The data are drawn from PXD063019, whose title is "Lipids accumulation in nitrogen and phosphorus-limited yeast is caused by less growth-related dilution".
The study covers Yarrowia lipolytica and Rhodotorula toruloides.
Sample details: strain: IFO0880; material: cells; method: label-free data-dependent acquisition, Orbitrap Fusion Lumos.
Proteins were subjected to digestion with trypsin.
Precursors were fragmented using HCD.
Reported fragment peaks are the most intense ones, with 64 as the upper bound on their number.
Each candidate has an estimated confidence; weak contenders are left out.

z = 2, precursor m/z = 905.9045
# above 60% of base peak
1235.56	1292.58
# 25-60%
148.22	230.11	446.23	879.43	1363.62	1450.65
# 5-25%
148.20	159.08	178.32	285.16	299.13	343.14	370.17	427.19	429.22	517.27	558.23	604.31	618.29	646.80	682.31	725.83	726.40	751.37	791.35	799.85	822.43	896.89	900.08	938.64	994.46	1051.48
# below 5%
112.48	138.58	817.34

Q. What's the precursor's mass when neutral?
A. 1809.794 Da, calculated as (m/z − 1.00728) × 2.

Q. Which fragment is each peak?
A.
b2: 159.08
b3: 230.11
internal GPSG: 299.13
y4: 446.23
y5: 517.27
b7-H2O: 558.23
y6: 604.31
y13²⁺: 618.29
y14²⁺: 646.80
y15²⁺: 682.31
y16²⁺: 725.83
y7: 751.37
y17²⁺: 791.35
b10: 817.34
y9: 879.43
p-H2O²⁺: 896.89
y10: 994.46
y11: 1051.48
y13: 1235.56
y14: 1292.58
y15: 1363.62
y16: 1450.65

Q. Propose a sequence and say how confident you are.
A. SAAMSAGPSGDGAFSAPSSR
Confidence in the match: firm

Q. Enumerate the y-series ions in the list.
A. y4, y5, y6, y7, y9, y10, y11, y13, y14, y15, y16 and y17.

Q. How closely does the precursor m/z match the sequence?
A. The m/z calculates to 905.9049, so the error is -0.4 ppm.

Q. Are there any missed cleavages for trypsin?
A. No missed cleavages.